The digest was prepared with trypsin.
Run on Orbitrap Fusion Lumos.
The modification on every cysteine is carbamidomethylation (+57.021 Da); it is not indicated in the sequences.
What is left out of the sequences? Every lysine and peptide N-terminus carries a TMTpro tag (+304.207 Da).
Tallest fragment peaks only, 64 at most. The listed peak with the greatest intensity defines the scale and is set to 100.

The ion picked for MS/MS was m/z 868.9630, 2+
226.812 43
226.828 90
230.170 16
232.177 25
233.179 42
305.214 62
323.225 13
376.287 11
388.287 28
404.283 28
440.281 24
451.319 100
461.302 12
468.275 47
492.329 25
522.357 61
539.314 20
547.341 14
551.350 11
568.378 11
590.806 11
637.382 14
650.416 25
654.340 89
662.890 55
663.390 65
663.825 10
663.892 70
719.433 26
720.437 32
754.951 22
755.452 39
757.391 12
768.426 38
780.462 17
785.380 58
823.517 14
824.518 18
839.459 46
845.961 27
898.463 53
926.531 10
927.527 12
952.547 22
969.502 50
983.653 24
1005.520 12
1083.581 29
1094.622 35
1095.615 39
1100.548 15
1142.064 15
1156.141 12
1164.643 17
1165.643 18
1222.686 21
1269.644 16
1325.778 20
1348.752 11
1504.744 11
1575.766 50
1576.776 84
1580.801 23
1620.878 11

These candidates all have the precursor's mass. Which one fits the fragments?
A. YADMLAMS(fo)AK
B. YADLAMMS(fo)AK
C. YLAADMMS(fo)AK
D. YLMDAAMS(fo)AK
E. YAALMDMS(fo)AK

YADMLAMS(fo)AK, labeled A. Matched b and y ion counts: 15 for A, 11 for B, 8 for C, 10 for D and 9 for E.

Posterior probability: 90%
Fragment assignments: 451.319: y_1, 654.340: b_3, 305.214: whole tag, 522.357: y_2, 785.380: b_4, 898.463: b_5, 969.502: b_6, 468.275: b_1, 839.459: y_5, 768.426: y_4, 1083.581: y_7, 440.281: a_1, 952.547: y_6, 539.314: b_2, 1269.644: y_9, 1100.548: b_7, 637.382: y_3, 757.391: a_4, 590.806: y_8-H2O++